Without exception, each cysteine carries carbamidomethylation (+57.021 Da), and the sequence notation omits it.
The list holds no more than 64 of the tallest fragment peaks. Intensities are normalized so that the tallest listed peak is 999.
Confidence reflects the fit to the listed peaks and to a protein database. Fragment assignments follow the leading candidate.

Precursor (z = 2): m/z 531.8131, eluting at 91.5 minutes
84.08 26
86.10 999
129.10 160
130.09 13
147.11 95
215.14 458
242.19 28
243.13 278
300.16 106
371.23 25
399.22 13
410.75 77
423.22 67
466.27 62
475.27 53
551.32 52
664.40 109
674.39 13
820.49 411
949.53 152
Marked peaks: {"147.11": "y1 +K", "423.22": "y3 +FE", "551.32": "y4 +K", "664.40": "y5 +I", "820.49": "y7 +GV", "410.75": "y7++", "949.53": "y8 +E", "475.27": "y8++", "243.13": "b2 +IE", "300.16": "b3 +G", "399.22": "b4 +V", "129.10": "y1-H2O", "130.09": "y1-NH3", "466.27": "y8-H2O++", "215.14": "a2", "371.23": "a4", "242.19": "int IK", "84.08": "immonium K-NH3", "86.10": "immonium L/I"}
Rank 1: IEGVIKFEK
Conf.: almost certain, 99%
Mods: none | Share of listed intensity explained: 100% | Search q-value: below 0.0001 | Source protein: Large ribosomal subunit protein bL27 (rpmA, Q88Q09) | Residues: 63-71 | Observed mass: 1061.612 Da

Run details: Sample: Pseudomonas putida KT2440. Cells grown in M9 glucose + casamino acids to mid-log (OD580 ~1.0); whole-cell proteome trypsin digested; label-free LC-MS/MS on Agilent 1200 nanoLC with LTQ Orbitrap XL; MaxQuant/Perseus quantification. Recorded for this sample: strain: PaW85 (KT2440 isogenic); material: whole cells; genotype: wild type; medium: M9 glucose + casamino acids; time: mid-log phase. Enzyme used for proteolysis: trypsin. Which instrument? LTQ Orbitrap XL.